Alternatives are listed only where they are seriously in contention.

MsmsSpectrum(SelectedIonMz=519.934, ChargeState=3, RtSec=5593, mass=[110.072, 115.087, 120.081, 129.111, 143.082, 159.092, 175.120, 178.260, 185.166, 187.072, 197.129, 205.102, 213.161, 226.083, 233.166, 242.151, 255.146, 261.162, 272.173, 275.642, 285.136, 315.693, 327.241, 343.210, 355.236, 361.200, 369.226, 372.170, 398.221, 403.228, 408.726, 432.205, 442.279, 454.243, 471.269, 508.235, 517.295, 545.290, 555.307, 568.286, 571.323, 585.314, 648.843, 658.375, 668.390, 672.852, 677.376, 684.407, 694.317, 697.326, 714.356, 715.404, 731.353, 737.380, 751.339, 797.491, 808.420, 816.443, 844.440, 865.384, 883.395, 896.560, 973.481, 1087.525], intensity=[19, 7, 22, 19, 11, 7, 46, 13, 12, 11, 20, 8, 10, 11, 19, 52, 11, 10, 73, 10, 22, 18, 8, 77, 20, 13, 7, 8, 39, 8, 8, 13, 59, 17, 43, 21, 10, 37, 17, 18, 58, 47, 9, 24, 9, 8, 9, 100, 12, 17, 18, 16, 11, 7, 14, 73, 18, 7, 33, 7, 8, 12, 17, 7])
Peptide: IFHFLGEENQAPR (prob. 99%)
Modifications: none; Elemental formula: C71H104N20O20; Matched intensity: 48%; Bonds covered: 10 of 12; Source protein: Ribosomal RNA small subunit methyltransferase H (rsmH, Q2K6B3); Protein positions: 158-170; Neutral mass: 1556.780 Da
Fragment ions: y3 = 343.210, y2 = 272.173, y5 = 585.314, y1 = 175.120, y4 = 471.269, b3 = 398.221, b4 = 545.290, b7 = 844.440, b5 = 658.375, internal FH = 285.136, immonium F = 120.081, a2 = 233.166, immonium H = 110.072, y5-17 = 568.286, y6 = 714.356, y4-17 = 454.243, y6-17 = 697.326, b8 = 973.481, internal FHF = 432.205, y2-17 = 255.146, internal GE = 187.072, a4 = 517.295, b2 = 261.162, y8-17 = 883.395, b9 = 1087.525, a7 = 816.443

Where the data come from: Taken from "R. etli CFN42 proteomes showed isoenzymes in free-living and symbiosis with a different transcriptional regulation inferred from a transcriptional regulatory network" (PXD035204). Source species: Rhizobium etli CFN 42. Experimental condition: strain: CFN42; material: bacteroids from root nodules; setting: symbiosis with Phaseolus vulgaris; time: 18 days post-inoculation. The peptides result from digestion with trypsin. Instrument = LTQ; fragmentation = HCD.